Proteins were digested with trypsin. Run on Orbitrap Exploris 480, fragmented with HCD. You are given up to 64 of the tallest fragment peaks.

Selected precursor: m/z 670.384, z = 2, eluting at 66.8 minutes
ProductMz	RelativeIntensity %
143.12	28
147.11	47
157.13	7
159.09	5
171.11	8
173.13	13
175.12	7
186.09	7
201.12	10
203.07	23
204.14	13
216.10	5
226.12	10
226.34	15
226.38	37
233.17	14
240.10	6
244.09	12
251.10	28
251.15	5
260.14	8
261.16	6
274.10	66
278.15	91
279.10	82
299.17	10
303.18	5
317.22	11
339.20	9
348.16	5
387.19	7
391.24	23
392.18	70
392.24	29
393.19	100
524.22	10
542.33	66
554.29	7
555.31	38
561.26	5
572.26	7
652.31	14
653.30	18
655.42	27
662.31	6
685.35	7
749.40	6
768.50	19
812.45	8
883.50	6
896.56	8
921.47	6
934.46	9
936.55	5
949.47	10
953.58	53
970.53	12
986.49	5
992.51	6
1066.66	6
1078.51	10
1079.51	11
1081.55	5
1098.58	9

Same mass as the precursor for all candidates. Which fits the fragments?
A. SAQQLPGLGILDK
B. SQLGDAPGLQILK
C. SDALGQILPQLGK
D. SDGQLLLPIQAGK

Choice C, SDALGQILPQLGK. For the b and y ions, the match counts are 1 for A, 4 for B, 14 for C and 3 for D.

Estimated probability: 99%
Ion assignments: b3 = 274.10 | y5 = 542.33 | y9 = 953.58 | y1 = 147.11 | y6 = 655.42 | b2 = 203.07 | y7 = 768.50 | y2 = 204.14 | y3 = 317.22 | LGQ internal = 299.17 | LPQ internal = 339.20 | y8 = 896.56 | b7 = 685.35 | b6 = 572.26 | b4 = 387.19 | y10 = 1066.66 | y9-NH3 = 936.55